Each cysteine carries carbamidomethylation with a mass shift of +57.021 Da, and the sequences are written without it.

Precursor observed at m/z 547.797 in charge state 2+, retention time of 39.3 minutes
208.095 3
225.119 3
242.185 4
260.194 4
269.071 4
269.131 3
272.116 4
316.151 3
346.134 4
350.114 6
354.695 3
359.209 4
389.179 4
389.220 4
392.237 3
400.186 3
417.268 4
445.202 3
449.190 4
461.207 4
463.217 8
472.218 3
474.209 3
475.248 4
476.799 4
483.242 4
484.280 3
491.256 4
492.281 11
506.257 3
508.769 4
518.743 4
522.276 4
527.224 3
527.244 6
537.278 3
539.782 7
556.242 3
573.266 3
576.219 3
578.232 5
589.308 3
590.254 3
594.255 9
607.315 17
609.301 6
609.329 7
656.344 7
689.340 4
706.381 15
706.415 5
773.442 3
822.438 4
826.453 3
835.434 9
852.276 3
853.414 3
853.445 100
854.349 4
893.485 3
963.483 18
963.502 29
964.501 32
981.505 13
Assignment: LQFVDTMIK [99%]
Modifications: none | Protein match: Acetyl-CoA acetyltransferase (CCNA_00544, A0A0H3C5Q0) | Species: Caulobacter vibrioides | Observed mass: 1093.579 Da | Termini: one end was not made by the enzyme | Residues whose order the peaks leave open: T6-M7, I8-K9
Fragment annotation:
853.45 y7
964.50 y8-H2O isotope
963.50 y8-H2O
607.32 y5
706.38 y6
981.51 y8
492.28 y4
835.43 y7-H2O
463.22 FVDT internal
389.22 b3
491.26 y8²⁺
242.19 y2-H2O
260.19 y2
461.21 DTMI internal
316.15 VDT internal
589.31 y5-H2O

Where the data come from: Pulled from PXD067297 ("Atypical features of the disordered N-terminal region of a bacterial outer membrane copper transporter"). In terms of species, the sample is from Caulobacter vibrioides NA1000. The sample: strain: NA1000; medium: PYE. The protein sample was treated with trypsin for digestion. These spectra were measured on timsTOF Pro.